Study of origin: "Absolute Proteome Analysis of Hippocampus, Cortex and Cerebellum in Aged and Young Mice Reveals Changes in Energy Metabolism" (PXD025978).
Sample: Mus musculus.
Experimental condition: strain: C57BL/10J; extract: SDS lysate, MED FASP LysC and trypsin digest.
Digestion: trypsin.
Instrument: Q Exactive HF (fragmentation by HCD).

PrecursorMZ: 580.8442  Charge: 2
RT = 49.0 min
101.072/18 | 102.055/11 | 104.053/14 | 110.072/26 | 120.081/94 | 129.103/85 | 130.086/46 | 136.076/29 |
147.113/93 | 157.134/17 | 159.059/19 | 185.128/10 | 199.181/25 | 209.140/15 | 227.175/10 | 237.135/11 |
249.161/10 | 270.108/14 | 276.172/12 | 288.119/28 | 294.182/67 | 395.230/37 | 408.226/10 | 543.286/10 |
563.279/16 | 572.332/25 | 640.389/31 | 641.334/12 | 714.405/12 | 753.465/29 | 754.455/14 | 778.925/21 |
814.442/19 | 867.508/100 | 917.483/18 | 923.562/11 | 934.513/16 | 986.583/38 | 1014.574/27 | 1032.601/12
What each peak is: {"y1 +K": 147.113, "y2 +F": 294.182, "y3 +N": 408.226, "y8": 934.513, "b2 +IL": 227.175, "b7": 753.465, "b8 +N": 867.508, "b9 +F": 1014.574, "y1-H2O": 129.103, "y1-NH3": 130.086, "y2-H2O": 276.172, "y8-NH3": 917.483, "a2": 199.181, "a9": 986.583, "parent-NH3++": 572.332, "int. LA-CO": 157.134, "int. LA": 185.128, "immonium E": 102.055, "immonium F": 120.081}
Shortlist:
#1 ILARGEINFK - 0.99
Modified residues: none
Chemical formula: C53H89N15O14
Calculated mass: 1159.6713 Da
Cleavages seen: 4 of 9
From protein: Neural cell adhesion molecule 1 (Ncam1, P13595)
Order not shown by the fragments: A3-I7